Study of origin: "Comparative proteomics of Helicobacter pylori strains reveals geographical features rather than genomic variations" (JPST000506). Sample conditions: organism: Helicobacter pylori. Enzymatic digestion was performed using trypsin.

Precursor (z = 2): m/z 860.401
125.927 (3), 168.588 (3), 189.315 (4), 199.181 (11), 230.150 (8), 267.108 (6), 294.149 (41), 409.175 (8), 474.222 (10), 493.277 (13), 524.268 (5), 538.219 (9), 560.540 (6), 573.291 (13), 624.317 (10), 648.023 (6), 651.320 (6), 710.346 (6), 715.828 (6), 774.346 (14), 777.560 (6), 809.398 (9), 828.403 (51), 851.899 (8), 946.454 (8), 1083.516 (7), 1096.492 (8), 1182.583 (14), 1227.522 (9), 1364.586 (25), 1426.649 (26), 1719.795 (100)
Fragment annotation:
y_2	294.149
y_3	409.175
y_4	538.219
y_6	774.346
y_9	1096.492
y_10	1227.522
y_11	1364.586
b_4	493.277
b_5	624.317
b_7	809.398
b_8	946.454
b_9	1083.516
b_10	1182.583
b_12	1426.649
y_2-CH4SO	230.150
y_4-CH4SO	474.222
y_5-CH4SO	573.291
y_6-CH4SO	710.346
a_2	199.181
p-CH4SO^2	828.403
p	1719.795
internal EH	267.108
Assignment: IIEHMNAHHVEDM(+15.99)K, probability 0.99
Mods: oxidation on M13
Monoisotopic mass: 1718.7869 Da
Explained intensity: 89%
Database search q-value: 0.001
Protein match: Heme oxygenase HugZ (hugZ, O25087)
Position in protein: 5-18
Residues the ladder does not order: I1-E3, N6-A7, M13-K14